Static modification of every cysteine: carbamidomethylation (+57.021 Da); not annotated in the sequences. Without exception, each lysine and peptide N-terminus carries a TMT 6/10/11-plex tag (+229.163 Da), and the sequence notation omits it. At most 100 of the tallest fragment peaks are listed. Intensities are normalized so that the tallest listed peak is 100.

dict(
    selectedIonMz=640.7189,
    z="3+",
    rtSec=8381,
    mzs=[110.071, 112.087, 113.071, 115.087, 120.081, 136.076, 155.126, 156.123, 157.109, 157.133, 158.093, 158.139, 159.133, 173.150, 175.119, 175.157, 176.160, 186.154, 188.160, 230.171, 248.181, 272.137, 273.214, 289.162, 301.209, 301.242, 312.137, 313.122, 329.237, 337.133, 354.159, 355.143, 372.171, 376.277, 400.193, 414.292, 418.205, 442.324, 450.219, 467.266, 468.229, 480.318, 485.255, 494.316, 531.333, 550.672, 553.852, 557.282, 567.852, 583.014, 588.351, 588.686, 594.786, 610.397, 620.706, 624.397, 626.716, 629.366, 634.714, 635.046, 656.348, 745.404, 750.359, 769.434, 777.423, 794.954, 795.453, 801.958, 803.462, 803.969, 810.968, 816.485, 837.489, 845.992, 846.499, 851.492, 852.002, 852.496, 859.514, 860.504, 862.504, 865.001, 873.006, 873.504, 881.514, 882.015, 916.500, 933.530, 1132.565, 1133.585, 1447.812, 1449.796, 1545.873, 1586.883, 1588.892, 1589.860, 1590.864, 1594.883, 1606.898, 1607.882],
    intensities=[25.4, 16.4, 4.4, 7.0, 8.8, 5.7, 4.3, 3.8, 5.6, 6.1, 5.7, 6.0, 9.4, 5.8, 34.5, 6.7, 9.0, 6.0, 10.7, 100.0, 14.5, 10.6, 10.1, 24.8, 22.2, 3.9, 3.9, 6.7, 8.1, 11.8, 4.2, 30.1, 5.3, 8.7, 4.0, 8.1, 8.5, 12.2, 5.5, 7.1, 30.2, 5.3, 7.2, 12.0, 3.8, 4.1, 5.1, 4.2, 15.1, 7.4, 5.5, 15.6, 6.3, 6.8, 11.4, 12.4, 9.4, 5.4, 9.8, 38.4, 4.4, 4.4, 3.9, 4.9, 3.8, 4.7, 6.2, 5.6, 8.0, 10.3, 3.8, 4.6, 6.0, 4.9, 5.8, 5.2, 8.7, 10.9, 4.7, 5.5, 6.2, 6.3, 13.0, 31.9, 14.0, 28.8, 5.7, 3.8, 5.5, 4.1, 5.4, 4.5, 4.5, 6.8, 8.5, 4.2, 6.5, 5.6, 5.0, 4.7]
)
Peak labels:
| m/z | ion |
|---|---|
| 175.119 | y1+ +R |
| 289.162 | y2+ +N |
| 418.205 | y3+ +E |
| 933.530 | y7+ |
| 467.266 | y7++ |
| 301.209 | b1+ +A |
| 414.292 | b2+ +L |
| 494.316 | b5++ +KSE |
| 567.852 | b6++ +F |
| 624.397 | b7++ +L |
| 157.109 | y1-H2O+ |
| 158.093 | y1-NH3+ |
| 272.137 | y2-NH3+ |
| 400.193 | y3-H2O+ |
| 557.282 | y4-NH3+ |
| 656.348 | y5-NH3+ |
| 769.434 | y6-NH3+ |
| 916.500 | y7-NH3+ |
| 1132.565 | y9-NH3+ |
| 801.958 | y11-NH3++ |
| 865.001 | b11-NH3++ |
| 273.214 | a1+ |
| 634.714 | prec-H2O+++ |
| 635.046 | prec-NH3+++ |
| 112.087 | immonium R-NH3 |
| 120.081 | immonium F |
| 230.171 | intact tag |
Peptide call: ALKSEFLVRENR 0.99
Modified residues: only the fixed ones
Molecular formula: C80[13C]8H148N22[15N]2O23
Precursor mass error: -0.5 ppm
Bonds covered: 8 of 11
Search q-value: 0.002
Neutral mass: 1919.135 Da
Residues the ladder does not order: K3-E5, V8-R9

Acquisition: Source species: Mus musculus. The sample: strain: C3H/10T1/2; material: cell lysate; extract: 4xS1m aptamer RNA pulldown, RNase A eluate. Protein digestion was performed with trypsin. Tandem mass spectra were obtained on LTQ Orbitrap Elite by means of HCD fragmentation.